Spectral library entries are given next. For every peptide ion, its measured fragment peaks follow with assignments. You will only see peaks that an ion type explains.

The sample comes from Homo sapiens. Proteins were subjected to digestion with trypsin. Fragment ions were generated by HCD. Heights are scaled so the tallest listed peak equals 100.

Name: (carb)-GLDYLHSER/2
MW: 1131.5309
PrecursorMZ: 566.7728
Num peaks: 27
136.076 53 immonium Y
158.093 9 y1-NH3+
175.119 48 y1+
186.124 11 a2+
201.124 9 int. LD-CO
214.119 18 b2+
225.098 6 int. HS
229.118 15 int. LD
251.103 17 int. DY-CO
251.150 8 int. LH
264.630 19 y4++
279.098 7 int. DY
321.172 10 y5++
329.146 40 b3+
338.183 11 int. LHS
391.194 49 y3+
402.703 11 y6++
460.220 10 y7++
510.244 8 y4-H2O+
511.228 9 y4-NH3+
528.253 100 y4+
624.312 6 y5-NH3+
641.337 68 y5+
787.378 5 y6-NH3+
804.402 47 y6+
902.401 9 y7-NH3+
919.428 62 y7+
Certainty: 0.99

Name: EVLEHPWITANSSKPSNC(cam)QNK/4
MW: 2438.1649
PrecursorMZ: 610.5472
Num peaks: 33
110.072 20 immonium H
129.103 100 y1-H2O+
145.097 15 int. TA-CO
147.113 10 y1+
173.093 13 int. TA
201.124 58 a2+
211.108 10 b2-H2O+
216.134 12 int. SK
229.118 15 b2+
243.135 12 int. LE
261.157 10 y2+
267.109 15 int. EH
284.139 10 int. PW
380.193 21 int. LEH
531.753 10 y9++
544.278 25 b9-H2O++
575.271 32 y10++
590.293 26 b5-H2O+
623.777 15 y11-NH3++
632.286 70 y11++
656.989 12 y17+++
659.299 13 y12-NH3++
667.810 56 y12++
709.821 18 y13-NH3++
718.334 86 y13++
737.694 49 y19+++
774.873 17 y14++
845.426 16 b15++
847.374 95 y7+
873.426 52 b7-H2O+
916.442 42 y16++
975.472 10 y8+
986.513 31 b8-H2O+
Certainty: 0.99

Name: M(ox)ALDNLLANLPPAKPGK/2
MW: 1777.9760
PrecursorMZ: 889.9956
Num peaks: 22
129.102 51 y1-H2O+
130.086 7 y1-NH3+
147.113 16 y1+
204.135 5 y2+
219.080 14 b2+
228.135 8 int. NL
301.187 64 y3+
332.164 18 b3+
394.246 50 int. PPAK
429.282 9 y4+
447.195 6 b4+
597.377 11 y6+
657.297 6 b6-NH3+
674.321 22 b6+
694.425 100 y7+
770.372 6 b7-NH3+
807.504 8 y8+
992.585 30 y10+
1068.551 6 b10-NH3+
1085.562 26 b10+
1105.673 21 y11+
1447.829 8 y14+
Certainty: 0.99

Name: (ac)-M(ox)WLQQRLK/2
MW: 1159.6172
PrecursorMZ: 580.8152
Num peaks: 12
101.070 10 immonium Q
129.103 28 y1-H2O+
130.086 22 y1-NH3+
147.113 27 y1+
159.091 100 immonium W
190.053 84 b1+
312.133 10 b2-CH4SO+
376.131 36 b2+
544.361 20 y4+
672.418 78 y5+
785.498 62 y6+
971.575 91 y7+
Certainty: 0.99